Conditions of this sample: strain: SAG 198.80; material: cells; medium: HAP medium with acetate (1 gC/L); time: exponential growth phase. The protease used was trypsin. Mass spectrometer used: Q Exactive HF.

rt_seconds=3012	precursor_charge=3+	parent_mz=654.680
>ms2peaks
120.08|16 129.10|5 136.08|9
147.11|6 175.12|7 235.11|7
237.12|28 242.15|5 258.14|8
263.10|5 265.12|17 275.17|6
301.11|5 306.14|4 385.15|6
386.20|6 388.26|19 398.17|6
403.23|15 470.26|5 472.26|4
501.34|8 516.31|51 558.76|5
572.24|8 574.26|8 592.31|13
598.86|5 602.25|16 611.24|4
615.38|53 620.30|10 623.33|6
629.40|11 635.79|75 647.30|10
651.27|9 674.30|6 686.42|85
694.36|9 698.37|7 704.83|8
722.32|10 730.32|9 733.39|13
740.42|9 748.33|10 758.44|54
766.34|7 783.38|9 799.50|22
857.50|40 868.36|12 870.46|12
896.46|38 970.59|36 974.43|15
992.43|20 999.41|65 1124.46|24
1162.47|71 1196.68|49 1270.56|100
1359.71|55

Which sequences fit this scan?
TYVGPM(+15.99)TPELVEQILQK
Confidence: 0.99
Other possibilities: none found

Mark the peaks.
- y1-H2O, 129.10
- immonium Y, 136.08
- y1, 147.11
- a2, 237.12
- y2-NH3, 258.14
- b2, 265.12
- y2, 275.17
- y3, 388.26
- internal LVEQ, 470.26
- y4, 501.34
- internal PM(+15.99)TPE, 572.24
- y5, 629.40
- y6-H2O, 740.42
- b7-H2O, 748.33
- y6, 758.44
- b7, 766.34
- y7, 857.50
- y8, 970.59
- b9-H2O, 974.43
- b9, 992.43
- y10, 1196.68

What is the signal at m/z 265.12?
The annotation at m/z 265.12 is b2, which stands for the first 2 residues (TY), charge 1+.

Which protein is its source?
Carbamoyl phosphate synthase arginine-specific large chain, chloroplastic (PPAR00522_LOCUS9383, A0A7S0YCQ4, Polytomella parva), residues 22 to 38.